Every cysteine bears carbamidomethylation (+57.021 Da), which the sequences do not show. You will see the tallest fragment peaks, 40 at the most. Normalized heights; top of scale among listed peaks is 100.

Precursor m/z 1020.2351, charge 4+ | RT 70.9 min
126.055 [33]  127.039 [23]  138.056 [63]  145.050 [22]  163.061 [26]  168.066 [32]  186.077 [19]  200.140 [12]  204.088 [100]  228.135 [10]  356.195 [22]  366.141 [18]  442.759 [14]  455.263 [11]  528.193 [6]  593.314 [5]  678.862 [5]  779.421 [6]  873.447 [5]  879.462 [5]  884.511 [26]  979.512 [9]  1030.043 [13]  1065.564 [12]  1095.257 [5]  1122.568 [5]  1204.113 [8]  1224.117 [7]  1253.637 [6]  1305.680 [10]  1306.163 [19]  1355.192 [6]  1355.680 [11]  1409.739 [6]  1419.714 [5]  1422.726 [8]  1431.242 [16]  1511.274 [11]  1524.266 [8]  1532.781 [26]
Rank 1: NLQVYN[Glycan:HexNAc3Hex4]ATSNSLTVKWDPATGRVQR with an M+2 precursor (confidence 90%)
Modified residues: an N-glycan of composition HexNAc3Hex4 on N6
Chemical formula: C170H275N41O74
Calculated monoisotopic mass: 4074.9016 Da
Matched intensity: 54%
Bond coverage: 5 of 24
Protein match: Collagen alpha-1(XII) chain isoform X1 (COL12A1, A0ABM5GDJ7)
Location: 1762-1786
Observed mass: 4076.911 Da (M+2 peak)
Fragment annotation: {"y8": 884.51, "y8++": 442.76, "y10++ +WD": 593.31, "b2 +NL": 228.14, "b3 +Q": 356.20, "b4 +V": 455.26, "a2": 200.14, "ox HexNAc fragment": 138.06, "ox HexNAc-2H2O": 168.07, "ox HexNAc-H2O": 186.08, "ox HexNAc": 204.09, "ox HexHexNAc": 366.14, "ox Hex2HexNAc": 528.19, "Y0++": 1409.74, "Y1++": 1511.27}

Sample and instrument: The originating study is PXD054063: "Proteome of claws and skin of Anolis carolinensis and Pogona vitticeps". Species listed for the study: Anolis carolinensis and Pogona vitticeps. Sample details: material: back skin. The digestion used trypsin. Spectra were acquired by HCD fragmentation; the instrument was Orbitrap Exploris 480.